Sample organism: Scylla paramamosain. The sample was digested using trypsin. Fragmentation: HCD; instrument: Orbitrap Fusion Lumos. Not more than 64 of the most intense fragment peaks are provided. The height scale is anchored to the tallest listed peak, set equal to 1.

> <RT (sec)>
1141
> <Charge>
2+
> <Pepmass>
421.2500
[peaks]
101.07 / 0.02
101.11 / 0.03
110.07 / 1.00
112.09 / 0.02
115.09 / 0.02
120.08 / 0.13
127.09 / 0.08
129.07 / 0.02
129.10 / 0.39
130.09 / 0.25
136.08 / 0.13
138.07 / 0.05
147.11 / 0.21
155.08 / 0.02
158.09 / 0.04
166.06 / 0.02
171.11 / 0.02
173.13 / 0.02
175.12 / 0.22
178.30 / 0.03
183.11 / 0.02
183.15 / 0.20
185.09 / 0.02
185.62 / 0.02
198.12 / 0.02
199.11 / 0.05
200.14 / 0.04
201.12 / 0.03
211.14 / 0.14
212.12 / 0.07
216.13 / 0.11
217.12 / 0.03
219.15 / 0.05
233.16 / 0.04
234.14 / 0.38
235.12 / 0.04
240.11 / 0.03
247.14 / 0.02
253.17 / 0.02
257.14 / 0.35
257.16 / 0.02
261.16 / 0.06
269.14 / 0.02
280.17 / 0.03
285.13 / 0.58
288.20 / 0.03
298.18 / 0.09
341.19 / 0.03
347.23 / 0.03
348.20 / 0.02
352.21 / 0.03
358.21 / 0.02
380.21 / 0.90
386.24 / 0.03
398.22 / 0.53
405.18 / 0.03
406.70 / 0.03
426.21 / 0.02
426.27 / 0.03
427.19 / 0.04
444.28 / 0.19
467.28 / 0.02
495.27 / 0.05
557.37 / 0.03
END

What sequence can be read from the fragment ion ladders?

For precursor m/z 421.2500 and charge 2+: neutral mass 840.485 Da.

The y-ion series, read from the C-terminus, with a start of 19.018 (water plus a proton):
y1 147.11: +128.09 = K
y2 234.14: +87.03 = S
y3 347.23: +113.09 = L/I
y4 444.28: +97.05 = P
y5 557.37: +113.09 = L/I
Delta (MH+ - last y): 284.12 = a gap that may be F + H (this step gives no order)

Reading the b ions from the N-terminus, with a proton (1.007) as the start:
b2 285.13: +284.12 = a gap that may be F + H (this step gives no order)
b3 398.22: +113.09 = L/I
b4 495.27: +97.05 = P
Going from the last b ion to the whole peptide (MH+ minus water): 328.21 = a gap, left open

From these steps alone: [gap 284.12]LPLSK. L is written for L/I.

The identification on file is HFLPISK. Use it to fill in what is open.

- HF: calculated 284.127, observed 284.12
Whole peptide: calculated 840.486 Da, measured 840.485.

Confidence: very strong, 98%
Annotation:
147.11 y1+
234.14 y2+
347.23 y3+
444.28 y4+
557.37 y5+
285.13 b2+
398.22 b3+
495.27 b4+
129.10 y1-H2O+
130.09 y1-NH3+
216.13 y2-H2O+
217.12 y2-NH3+
426.27 y4-H2O+
380.21 b3-H2O+
257.14 a2+
467.28 a4+
173.13 int(IS-CO)
183.11 int(IS-H2O)
183.15 int(LP-CO)
201.12 int(IS)
211.14 int(LP)
233.16 int(FL-CO)
261.16 int(FL)
280.17 int(PIS-H2O)
298.18 int(PIS)
358.21 int(FLP)
101.11 imm(K)
110.07 imm(H)
120.08 imm(F)